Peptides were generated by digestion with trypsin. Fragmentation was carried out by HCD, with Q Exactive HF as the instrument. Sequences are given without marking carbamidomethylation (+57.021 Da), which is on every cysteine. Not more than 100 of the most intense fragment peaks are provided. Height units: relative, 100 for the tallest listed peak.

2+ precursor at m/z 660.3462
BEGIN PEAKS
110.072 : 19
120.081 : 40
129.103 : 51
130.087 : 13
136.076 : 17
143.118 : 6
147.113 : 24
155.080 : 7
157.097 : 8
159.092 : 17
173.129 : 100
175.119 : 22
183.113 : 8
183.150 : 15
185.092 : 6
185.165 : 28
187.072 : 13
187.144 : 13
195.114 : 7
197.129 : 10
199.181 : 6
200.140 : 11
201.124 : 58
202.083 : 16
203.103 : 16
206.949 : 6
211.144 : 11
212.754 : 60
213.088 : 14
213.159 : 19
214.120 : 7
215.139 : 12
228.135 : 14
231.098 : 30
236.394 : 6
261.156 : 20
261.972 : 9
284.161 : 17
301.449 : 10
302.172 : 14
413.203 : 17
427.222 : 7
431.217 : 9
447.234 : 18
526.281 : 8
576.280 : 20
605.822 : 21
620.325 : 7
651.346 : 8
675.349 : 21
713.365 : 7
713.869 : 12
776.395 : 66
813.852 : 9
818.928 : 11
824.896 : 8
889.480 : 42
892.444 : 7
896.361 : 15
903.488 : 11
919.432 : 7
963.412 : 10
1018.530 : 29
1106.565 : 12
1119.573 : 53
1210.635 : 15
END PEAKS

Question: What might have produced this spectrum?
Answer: SLTELTVEWNK [firm, 99%]

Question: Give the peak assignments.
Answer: 129.103 y1-H2O, 130.087 y1-NH3, 147.113 y1, 159.092 imm W, 173.129 a2, 183.113 b2-H2O, 187.144 internal-LT-CO, 197.129 internal-LT-H2O, 201.124 b2, 203.103 internal-TE-CO, 213.088 internal-TE-H2O, 215.139 internal-LT, 231.098 internal-TE, 261.156 y2, 284.161 b3-H2O, 302.172 b3, 413.203 b4-H2O, 431.217 b4, 447.234 y3, 576.280 y4, 651.346 parent-H2O^2, 675.349 y5, 776.395 y6, 889.480 y7, 1018.530 y8, 1119.573 y9

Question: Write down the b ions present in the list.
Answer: b2, b3 and b4.

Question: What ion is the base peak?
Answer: m/z 173.129 = a2; the first 2 residues (SL), charge 1+, minus CO.

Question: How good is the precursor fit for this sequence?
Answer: Theoretical m/z 660.3457; mass error +0.7 ppm.